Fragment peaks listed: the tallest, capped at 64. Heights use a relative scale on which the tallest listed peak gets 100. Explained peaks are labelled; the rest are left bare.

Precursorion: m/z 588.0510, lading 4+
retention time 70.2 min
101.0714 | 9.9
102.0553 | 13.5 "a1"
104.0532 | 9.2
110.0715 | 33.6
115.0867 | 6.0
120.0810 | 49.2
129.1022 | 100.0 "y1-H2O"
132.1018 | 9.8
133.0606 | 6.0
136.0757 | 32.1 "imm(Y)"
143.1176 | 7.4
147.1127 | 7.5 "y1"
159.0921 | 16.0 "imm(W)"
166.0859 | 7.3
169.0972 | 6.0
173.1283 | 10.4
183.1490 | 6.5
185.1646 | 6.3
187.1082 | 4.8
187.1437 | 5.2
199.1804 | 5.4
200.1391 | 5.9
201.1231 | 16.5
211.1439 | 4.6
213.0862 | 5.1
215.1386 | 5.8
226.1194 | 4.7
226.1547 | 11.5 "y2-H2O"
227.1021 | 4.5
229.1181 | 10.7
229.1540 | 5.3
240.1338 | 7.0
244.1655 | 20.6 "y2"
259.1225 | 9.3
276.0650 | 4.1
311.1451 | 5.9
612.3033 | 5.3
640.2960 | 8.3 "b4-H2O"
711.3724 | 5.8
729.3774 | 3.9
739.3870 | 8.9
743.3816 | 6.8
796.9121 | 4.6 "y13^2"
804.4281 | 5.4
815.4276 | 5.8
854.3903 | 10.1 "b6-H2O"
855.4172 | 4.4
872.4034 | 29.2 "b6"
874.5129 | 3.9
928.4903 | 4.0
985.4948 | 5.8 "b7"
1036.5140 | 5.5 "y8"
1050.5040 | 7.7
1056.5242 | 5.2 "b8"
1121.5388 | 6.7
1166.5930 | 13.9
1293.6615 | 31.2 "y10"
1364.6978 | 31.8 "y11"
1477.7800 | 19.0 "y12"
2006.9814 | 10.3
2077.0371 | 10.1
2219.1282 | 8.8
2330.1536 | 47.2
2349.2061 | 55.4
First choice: EWRWVDIAKEC(+57.02)ERYLAPK
Reliability: probable, 90%
Elemental formula: C107H161N29O29S; Monoisotopic mass: 2348.1736 Da; Precursor mass error: +0.6 ppm; Bonds covered: 7 of 17; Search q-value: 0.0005; Precursor neutral mass: 2348.175 Da; Residues the ladder does not order: E1-V5, K9-E10, C11-A16

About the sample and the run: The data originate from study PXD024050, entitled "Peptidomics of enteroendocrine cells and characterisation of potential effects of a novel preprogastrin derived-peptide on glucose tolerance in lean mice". Source species: Mus musculus. No protease was used to prepare these peptides. The mass spectrometer was Q Exactive.